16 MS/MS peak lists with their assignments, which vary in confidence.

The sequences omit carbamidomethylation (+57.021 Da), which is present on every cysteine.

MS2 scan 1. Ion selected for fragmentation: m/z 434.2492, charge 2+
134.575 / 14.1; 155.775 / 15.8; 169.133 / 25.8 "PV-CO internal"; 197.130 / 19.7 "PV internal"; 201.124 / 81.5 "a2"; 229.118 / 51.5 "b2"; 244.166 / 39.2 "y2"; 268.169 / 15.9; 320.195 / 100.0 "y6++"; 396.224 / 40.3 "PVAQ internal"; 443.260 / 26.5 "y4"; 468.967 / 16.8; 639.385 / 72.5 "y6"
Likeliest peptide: VEPVAQPK
Conf.: leaning, 70%
Measured neutral mass: 866.484 Da

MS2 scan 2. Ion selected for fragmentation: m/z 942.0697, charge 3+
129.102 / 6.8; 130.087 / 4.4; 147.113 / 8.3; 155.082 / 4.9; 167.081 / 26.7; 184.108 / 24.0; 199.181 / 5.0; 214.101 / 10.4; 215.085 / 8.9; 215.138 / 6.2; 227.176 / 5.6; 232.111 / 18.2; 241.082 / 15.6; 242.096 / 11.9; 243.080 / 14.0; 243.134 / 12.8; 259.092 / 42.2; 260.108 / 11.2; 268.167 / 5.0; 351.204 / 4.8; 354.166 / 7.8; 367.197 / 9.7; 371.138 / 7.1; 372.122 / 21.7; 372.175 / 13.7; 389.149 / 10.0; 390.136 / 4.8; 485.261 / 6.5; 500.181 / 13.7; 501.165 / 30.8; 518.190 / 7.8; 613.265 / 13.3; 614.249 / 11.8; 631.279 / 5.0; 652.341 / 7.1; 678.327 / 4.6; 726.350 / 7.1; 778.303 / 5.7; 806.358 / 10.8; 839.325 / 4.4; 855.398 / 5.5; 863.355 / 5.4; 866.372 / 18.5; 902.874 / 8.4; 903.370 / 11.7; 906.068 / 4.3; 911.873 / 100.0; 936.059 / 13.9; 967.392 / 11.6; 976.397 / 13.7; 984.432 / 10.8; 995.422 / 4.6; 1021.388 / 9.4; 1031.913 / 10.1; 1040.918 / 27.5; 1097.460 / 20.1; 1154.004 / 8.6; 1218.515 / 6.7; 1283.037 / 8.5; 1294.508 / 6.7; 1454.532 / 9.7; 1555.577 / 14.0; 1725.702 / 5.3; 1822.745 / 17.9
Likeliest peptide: none found
Measured neutral mass: 2823.187 Da

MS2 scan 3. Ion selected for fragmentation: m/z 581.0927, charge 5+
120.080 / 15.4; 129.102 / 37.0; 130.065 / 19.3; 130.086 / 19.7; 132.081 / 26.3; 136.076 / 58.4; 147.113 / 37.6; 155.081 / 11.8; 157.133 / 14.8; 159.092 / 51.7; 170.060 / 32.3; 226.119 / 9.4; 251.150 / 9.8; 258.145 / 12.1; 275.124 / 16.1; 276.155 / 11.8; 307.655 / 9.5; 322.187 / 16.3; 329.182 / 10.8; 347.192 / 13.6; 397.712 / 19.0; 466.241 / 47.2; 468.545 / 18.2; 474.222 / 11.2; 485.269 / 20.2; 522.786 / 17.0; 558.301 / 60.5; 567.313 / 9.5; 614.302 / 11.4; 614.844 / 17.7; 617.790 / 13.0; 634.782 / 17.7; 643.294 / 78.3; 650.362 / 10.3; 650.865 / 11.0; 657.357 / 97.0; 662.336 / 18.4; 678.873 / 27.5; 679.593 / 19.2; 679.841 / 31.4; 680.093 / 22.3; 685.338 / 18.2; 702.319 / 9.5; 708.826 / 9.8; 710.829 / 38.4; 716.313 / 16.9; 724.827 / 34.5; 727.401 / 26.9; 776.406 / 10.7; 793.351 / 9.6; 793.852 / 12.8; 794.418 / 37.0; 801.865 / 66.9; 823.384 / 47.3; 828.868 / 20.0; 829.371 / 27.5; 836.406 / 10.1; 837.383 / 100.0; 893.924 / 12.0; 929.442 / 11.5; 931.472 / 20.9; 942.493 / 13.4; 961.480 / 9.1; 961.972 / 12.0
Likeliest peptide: no confident match
Measured neutral mass: 2900.427 Da

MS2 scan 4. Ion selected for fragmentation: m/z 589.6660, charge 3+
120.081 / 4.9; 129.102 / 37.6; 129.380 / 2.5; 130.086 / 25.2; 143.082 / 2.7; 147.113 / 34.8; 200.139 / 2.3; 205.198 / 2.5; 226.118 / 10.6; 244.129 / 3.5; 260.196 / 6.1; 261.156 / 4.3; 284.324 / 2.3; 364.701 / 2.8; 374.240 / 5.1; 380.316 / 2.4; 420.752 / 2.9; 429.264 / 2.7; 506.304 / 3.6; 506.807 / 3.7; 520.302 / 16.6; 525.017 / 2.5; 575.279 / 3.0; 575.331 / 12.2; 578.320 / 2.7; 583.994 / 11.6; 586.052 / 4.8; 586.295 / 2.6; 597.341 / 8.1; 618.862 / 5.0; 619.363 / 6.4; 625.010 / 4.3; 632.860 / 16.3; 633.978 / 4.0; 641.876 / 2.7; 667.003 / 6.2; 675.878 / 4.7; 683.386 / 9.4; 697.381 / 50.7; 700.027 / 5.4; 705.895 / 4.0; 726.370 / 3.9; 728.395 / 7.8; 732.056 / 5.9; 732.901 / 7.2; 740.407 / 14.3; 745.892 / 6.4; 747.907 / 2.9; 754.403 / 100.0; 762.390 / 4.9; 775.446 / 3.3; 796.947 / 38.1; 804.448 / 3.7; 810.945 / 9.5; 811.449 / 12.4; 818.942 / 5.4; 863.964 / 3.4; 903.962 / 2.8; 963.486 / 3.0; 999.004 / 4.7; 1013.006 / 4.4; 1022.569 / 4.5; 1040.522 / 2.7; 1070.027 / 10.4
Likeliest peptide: unidentified
Measured neutral mass: 1765.976 Da

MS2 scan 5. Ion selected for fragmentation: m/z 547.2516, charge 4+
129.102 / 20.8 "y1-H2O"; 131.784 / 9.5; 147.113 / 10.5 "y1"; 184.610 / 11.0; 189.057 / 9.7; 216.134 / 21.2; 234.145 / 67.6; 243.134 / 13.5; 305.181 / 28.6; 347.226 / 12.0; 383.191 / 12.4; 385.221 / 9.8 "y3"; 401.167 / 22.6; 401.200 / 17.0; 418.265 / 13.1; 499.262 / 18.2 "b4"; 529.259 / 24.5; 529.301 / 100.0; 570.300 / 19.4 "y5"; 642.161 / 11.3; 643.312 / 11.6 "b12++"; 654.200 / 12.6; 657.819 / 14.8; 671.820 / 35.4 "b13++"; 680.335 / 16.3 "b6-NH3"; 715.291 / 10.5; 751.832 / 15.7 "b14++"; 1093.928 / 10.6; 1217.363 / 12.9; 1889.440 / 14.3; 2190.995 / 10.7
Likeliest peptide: ENRVPTAGRSGCGCNANTHK
Conf.: fairly confident, 90%
Modifications: only the fixed ones
Precursor error: -4.2 ppm
Taxon: Trichoplusia ni
Measured neutral mass: 2184.977 Da
Stretches of unproven order: E1-V4, P5-C12, A16-N17, T18-H19

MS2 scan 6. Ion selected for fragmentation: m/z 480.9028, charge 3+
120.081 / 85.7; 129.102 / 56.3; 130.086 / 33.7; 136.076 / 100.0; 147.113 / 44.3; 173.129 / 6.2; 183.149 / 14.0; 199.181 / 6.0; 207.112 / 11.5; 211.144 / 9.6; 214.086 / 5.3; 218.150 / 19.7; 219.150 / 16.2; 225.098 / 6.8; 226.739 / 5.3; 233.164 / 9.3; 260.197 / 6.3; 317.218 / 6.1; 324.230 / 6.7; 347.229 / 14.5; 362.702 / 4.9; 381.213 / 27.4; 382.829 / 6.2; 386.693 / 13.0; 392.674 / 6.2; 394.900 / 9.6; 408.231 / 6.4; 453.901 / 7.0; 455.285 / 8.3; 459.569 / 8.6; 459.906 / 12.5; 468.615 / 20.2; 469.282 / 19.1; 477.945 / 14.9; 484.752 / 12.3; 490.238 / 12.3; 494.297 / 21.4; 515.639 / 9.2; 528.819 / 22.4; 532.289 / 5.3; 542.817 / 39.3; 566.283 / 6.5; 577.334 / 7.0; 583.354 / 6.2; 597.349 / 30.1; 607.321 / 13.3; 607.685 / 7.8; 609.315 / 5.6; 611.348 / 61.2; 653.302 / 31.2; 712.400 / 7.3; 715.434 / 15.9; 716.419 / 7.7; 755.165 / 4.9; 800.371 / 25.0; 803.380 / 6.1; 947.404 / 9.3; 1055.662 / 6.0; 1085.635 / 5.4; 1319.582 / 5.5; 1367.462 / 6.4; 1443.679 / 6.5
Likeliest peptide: unknown
Measured neutral mass: 1439.687 Da

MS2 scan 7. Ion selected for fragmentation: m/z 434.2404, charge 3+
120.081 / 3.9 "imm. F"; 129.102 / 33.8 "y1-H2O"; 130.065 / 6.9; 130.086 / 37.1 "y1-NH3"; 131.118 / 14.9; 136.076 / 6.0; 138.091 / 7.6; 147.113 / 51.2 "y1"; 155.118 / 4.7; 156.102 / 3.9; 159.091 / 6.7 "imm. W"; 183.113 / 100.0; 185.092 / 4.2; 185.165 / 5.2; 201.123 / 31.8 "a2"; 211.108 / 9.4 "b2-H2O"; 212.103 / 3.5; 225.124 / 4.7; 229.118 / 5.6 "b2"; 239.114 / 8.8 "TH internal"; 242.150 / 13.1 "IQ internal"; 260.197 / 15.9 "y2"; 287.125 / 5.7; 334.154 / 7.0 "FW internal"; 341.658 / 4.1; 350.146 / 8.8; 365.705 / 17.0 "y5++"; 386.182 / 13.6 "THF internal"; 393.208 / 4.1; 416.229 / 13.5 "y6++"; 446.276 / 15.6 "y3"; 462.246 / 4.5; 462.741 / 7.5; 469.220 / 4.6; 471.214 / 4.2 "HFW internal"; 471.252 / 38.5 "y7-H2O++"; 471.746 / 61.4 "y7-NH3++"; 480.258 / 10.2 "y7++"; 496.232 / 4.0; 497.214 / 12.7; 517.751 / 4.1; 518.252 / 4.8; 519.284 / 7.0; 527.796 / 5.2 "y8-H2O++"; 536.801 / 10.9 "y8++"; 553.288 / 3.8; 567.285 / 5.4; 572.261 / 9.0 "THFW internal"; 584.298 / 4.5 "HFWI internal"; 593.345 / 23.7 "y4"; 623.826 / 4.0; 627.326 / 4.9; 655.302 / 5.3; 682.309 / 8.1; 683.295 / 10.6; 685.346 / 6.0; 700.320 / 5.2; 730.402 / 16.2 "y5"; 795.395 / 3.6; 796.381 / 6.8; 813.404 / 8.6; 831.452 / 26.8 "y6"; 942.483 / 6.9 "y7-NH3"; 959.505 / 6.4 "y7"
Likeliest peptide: EVIQTHFWIK
Conf.: confident, 99%
Modifications: none
Precursor error: +1.4 ppm
Taxon: Trichoplusia ni
Measured neutral mass: 1299.699 Da
Stretches of unproven order: E1-V2

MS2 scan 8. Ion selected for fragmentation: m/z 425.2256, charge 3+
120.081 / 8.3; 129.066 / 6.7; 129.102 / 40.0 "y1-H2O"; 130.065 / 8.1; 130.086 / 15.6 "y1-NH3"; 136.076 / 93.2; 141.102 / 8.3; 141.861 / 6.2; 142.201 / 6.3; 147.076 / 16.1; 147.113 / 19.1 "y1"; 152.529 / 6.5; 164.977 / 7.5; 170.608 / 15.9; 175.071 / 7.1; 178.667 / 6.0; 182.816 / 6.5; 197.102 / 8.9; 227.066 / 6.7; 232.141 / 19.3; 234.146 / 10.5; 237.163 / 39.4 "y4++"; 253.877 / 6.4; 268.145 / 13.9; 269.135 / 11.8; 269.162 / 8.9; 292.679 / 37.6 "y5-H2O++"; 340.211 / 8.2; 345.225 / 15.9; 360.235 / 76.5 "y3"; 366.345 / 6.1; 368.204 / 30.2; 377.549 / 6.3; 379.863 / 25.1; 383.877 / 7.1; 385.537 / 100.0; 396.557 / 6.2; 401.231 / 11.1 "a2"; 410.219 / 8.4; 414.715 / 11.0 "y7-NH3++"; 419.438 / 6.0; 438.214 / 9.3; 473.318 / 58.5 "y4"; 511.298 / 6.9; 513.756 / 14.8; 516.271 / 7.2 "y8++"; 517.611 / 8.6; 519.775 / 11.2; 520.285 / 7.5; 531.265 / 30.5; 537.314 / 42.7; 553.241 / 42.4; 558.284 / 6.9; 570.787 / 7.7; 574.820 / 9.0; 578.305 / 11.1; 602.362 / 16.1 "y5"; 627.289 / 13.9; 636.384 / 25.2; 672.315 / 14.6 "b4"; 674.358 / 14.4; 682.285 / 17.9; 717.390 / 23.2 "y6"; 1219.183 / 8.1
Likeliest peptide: K(gg)WQDELGRK
Conf.: fairly confident, 90%
Modifications: a diglycine remnant of ubiquitin on K1
Precursor error: -2.0 ppm
Taxon: Trichoplusia ni
Measured neutral mass: 1272.655 Da
Stretches of unproven order: W2-Q3, G7-R8

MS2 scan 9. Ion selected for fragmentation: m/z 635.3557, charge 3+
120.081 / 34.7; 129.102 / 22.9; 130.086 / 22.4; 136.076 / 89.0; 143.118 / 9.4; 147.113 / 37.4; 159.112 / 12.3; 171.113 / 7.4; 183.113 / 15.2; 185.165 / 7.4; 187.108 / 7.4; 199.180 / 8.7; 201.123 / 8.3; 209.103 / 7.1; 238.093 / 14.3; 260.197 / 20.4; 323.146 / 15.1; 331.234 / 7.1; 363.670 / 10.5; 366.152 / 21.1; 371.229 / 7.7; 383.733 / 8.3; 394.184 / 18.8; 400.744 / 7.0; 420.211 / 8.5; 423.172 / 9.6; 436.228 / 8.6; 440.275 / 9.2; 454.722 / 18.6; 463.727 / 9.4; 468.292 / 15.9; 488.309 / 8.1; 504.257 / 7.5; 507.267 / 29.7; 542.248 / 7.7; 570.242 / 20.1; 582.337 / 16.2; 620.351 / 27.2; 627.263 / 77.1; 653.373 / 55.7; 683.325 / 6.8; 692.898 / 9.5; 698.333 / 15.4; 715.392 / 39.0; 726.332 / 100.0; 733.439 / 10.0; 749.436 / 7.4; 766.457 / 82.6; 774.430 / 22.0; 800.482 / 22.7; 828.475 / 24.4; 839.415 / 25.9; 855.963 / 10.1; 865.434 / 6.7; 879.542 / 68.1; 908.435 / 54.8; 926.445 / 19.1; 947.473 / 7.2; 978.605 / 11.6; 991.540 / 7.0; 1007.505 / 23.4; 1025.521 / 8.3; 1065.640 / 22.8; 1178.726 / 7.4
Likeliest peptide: unassigned
Measured neutral mass: 1903.045 Da

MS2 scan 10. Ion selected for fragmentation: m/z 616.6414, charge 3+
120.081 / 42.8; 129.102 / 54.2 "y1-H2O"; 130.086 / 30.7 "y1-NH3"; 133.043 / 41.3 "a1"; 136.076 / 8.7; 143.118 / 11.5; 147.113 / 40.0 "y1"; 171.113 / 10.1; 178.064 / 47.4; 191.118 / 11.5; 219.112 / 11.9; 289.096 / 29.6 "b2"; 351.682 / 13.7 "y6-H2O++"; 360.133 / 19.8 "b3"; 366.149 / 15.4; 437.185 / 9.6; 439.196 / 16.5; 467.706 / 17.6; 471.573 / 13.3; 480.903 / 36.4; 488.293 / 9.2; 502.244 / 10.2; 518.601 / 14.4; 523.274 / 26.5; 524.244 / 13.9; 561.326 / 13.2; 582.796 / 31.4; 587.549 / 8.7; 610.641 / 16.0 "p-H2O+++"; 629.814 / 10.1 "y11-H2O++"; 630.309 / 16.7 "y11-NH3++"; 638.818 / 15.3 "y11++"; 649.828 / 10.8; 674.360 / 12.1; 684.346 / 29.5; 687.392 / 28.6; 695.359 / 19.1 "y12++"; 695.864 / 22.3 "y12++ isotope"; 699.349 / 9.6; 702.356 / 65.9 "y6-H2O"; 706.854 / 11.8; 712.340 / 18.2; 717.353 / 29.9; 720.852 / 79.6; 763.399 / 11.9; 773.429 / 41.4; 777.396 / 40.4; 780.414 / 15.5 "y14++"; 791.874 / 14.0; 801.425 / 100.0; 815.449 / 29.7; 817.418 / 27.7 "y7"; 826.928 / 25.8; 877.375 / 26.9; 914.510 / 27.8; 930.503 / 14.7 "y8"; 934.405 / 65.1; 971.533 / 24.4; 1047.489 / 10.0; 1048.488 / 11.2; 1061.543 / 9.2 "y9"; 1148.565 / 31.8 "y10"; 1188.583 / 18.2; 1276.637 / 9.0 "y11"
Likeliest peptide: CQAVLQSMLPRESNSK
Conf.: confident, 99%
Modifications: only the fixed ones
Precursor error: -0.3 ppm
Taxon: Trichoplusia ni
Measured neutral mass: 1846.902 Da
Stretches of unproven order: C1-Q2, P10-S15

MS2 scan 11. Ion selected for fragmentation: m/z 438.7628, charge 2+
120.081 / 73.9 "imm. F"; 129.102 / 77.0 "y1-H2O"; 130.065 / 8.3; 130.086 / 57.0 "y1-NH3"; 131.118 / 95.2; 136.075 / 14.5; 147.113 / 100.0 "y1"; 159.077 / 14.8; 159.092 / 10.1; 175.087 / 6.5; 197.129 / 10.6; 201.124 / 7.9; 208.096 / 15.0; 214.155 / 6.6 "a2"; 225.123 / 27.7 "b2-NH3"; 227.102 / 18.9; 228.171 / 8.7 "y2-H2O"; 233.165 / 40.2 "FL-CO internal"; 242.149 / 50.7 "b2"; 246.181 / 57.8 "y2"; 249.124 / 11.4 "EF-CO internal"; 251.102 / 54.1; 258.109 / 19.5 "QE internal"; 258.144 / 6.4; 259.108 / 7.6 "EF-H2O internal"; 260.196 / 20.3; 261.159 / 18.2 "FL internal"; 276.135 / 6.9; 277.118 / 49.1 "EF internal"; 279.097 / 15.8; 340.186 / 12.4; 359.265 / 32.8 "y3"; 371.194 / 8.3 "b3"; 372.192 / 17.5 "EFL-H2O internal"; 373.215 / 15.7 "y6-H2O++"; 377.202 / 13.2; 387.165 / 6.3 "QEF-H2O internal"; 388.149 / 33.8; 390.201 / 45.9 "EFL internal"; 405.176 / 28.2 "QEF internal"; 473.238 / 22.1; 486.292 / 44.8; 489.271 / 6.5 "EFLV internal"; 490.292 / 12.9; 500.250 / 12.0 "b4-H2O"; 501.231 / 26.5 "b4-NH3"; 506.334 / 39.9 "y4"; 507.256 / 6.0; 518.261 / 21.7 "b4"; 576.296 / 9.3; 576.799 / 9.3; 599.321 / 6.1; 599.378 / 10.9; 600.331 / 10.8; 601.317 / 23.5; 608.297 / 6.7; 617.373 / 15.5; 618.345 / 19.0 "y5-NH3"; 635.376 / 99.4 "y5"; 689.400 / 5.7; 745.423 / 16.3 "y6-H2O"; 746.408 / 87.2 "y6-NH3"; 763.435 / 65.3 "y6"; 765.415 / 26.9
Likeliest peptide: LQEFLVK
Conf.: confident, 98%
Modifications: none
Precursor error: -0.7 ppm
Taxon: Trichoplusia ni
Measured neutral mass: 875.511 Da
Stretches of unproven order: none

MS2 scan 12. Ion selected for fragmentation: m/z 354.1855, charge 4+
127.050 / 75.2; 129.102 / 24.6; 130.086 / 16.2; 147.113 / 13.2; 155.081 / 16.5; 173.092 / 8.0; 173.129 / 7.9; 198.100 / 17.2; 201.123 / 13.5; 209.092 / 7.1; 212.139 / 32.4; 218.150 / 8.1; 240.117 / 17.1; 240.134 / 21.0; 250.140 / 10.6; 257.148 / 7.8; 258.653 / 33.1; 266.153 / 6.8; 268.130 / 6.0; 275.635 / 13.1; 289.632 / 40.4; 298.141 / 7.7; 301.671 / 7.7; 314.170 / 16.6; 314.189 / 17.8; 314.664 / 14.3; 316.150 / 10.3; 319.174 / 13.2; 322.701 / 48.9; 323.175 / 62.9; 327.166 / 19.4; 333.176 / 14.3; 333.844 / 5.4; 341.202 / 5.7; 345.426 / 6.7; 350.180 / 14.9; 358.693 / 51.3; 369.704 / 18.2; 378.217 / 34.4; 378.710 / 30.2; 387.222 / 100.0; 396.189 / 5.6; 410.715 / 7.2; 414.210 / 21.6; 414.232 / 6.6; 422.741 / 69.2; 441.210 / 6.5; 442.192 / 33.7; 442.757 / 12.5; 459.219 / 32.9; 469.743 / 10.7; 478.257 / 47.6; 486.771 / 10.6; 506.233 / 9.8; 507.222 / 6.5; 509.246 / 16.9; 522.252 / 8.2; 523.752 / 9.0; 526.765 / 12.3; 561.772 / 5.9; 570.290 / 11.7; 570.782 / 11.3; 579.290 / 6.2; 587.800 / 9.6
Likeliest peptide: no peptide assigned
Measured neutral mass: 1412.713 Da

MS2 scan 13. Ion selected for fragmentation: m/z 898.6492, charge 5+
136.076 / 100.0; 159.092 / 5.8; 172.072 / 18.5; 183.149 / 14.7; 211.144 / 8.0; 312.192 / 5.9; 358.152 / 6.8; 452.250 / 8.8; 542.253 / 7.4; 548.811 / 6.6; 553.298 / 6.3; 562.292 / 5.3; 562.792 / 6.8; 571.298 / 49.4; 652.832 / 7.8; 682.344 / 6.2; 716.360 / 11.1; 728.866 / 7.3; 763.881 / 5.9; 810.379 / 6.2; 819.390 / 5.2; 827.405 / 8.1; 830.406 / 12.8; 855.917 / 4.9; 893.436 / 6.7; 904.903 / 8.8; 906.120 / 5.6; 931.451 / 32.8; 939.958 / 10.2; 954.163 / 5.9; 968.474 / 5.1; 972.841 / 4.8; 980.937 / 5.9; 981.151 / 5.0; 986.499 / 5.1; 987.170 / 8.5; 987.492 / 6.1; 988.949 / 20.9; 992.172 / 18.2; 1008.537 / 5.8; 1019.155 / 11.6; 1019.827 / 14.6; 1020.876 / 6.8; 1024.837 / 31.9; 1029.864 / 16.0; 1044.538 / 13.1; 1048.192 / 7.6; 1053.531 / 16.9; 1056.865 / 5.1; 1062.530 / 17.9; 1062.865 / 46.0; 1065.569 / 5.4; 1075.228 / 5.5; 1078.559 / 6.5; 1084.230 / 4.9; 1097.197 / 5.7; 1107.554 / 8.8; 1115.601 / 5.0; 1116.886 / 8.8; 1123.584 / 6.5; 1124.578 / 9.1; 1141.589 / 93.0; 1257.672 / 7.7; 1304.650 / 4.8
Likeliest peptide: none found
Measured neutral mass: 4488.210 Da

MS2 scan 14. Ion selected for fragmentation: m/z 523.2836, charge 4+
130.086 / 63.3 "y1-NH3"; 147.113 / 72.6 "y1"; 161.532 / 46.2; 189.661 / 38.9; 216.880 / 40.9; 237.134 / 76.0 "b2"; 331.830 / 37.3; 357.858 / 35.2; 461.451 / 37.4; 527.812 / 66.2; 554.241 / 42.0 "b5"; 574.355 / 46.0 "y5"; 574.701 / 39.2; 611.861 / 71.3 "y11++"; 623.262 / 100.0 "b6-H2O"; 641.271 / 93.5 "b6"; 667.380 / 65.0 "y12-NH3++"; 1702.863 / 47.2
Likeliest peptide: VHGEMSVQGLIDHLNTLVK
Conf.: fairly confident, 90%
Modifications: none
Precursor error: +3.0 ppm
Taxon: Trichoplusia ni
Measured neutral mass: 2089.105 Da
Stretches of unproven order: V1-H2, G3-M5, V7-Q8, G9-L14, N15-V18

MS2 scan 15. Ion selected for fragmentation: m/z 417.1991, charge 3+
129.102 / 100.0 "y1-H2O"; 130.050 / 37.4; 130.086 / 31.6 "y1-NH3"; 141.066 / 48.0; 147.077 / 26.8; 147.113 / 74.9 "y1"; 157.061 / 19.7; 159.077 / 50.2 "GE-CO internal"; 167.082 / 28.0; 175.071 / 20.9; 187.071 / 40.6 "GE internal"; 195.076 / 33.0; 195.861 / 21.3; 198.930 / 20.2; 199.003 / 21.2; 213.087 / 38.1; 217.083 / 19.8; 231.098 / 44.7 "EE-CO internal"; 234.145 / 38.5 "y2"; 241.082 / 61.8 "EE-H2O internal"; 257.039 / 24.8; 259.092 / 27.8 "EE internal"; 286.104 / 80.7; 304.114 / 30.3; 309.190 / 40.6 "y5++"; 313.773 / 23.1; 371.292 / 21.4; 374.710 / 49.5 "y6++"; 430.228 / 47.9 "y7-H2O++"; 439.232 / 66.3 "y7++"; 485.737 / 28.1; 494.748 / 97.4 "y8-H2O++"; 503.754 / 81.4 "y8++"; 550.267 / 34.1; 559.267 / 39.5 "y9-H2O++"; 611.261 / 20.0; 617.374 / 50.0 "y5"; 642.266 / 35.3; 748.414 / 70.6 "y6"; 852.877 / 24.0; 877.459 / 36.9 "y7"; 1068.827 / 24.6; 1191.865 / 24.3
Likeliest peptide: GGEEEMNRISK
Conf.: confident, 98%
Modifications: none
Precursor error: -1.1 ppm
Taxon: Trichoplusia ni
Measured neutral mass: 1248.575 Da
Stretches of unproven order: G1-E3, N7-I9

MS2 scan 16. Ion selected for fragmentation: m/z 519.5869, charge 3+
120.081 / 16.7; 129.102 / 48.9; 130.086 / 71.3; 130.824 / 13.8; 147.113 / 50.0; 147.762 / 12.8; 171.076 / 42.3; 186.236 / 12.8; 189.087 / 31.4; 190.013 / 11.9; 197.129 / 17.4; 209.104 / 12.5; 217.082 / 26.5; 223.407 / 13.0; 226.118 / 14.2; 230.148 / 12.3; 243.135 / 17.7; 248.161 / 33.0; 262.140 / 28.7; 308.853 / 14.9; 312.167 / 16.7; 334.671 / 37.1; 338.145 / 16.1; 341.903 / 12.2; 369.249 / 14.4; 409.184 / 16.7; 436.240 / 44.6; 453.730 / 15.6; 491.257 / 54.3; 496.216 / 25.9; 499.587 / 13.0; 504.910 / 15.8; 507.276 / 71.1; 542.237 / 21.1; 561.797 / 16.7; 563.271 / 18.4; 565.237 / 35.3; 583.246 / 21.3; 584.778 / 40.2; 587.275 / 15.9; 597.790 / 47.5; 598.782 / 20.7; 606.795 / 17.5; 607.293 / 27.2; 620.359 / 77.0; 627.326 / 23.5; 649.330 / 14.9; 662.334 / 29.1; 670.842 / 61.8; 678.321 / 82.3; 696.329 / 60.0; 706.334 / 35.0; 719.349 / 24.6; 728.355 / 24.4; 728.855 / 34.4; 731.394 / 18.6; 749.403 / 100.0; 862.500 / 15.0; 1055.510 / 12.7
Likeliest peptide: no confident match
Measured neutral mass: 1555.739 Da

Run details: The sample originates from Trichoplusia ni. Experimental condition: strain: High Five cells; material: purified recombinant human UBR4/KCMF1/CALM1 complex with copurified insect proteins; extract: HisTrap affinity and size-exclusion purification. Cleavage enzyme: trypsin. For these measurements the instrument was Orbitrap Exploris 480 and fragmentation was done by HCD.